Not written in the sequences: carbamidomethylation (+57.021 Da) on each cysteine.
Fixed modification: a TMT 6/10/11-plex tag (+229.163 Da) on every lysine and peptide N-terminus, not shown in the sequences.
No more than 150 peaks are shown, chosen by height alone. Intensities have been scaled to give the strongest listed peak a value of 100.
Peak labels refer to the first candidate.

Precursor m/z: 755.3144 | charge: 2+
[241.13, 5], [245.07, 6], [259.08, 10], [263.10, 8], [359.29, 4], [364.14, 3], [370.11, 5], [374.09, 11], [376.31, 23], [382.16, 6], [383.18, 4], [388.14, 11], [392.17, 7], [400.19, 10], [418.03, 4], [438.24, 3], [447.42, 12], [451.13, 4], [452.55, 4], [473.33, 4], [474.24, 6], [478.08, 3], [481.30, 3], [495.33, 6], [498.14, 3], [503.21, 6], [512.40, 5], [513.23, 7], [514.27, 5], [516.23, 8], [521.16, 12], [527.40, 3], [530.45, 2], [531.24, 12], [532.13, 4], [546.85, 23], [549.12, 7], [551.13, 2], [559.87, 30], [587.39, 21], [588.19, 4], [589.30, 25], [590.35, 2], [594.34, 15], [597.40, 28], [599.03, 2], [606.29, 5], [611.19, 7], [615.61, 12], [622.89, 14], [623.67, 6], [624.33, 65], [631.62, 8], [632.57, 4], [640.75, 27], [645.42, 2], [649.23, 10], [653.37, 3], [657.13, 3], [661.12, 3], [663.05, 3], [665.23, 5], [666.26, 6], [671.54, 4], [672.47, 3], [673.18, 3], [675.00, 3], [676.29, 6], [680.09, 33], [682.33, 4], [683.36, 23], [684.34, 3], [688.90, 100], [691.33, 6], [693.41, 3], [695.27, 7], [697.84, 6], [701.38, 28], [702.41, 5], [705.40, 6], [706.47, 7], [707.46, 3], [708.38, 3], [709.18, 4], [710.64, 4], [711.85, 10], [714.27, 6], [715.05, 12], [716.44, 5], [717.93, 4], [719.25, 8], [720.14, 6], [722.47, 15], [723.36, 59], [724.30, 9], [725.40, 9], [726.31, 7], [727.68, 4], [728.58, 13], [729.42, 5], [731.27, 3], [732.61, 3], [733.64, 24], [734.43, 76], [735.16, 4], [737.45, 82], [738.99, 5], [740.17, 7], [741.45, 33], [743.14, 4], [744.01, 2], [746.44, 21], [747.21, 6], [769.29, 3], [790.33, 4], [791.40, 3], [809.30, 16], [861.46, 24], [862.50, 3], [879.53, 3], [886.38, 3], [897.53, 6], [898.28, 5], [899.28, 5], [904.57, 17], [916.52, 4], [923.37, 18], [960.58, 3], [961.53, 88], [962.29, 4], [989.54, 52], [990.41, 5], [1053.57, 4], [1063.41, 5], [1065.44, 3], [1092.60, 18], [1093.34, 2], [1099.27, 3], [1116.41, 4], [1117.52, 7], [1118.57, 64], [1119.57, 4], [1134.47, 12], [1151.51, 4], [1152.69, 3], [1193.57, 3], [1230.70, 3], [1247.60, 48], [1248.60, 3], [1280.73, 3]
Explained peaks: 263.10 -> y2, 359.29 -> b1, 374.09 -> y3-18, 392.17 -> y3, 474.24 -> b2, 503.21 -> y4-18, 521.16 -> y4, 587.39 -> b3, 588.19 -> b3 iso1, 649.23 -> y5, 683.36 -> b4-18, 701.38 -> b4, 702.41 -> b4 iso1, 746.44 -> prec-18(2+), 809.30 -> y6, 861.46 -> b5, 862.50 -> b5 iso1, 923.37 -> y7, 989.54 -> b6, 990.41 -> b6 iso1, 1118.57 -> b7, 1119.57 -> b7 iso1, 1134.47 -> y9-17, 1151.51 -> y9, 1152.69 -> y9 iso1, 1247.60 -> b8, 1248.60 -> b8 iso1
Interpretation: EDLNCQEEED (high)
Modifications: only the fixed ones | Formula: C56[13C]4H93N14[15N]O28S | Monoisotopic mass: 1508.6140 Da | Explained intensity: 24% | Backbone bonds with an ion: 8 of 9 | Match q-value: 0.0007

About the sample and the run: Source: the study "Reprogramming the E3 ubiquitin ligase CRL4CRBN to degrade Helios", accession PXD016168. Sample species: Homo sapiens. Recorded for this sample: run type: fraction series; strain: Jurkat; material: cells; health: T-cell acute lymphoblastic leukemia cell line; time: 4 hours; tmt channels: vehicle (DMSO) x3, ALV1 1 µM, ALV2 1 µM; fraction: 17. Protease used: trypsin. These are CID spectra acquired on Orbitrap Fusion Lumos. Fragment tolerance: 0.5 m/z.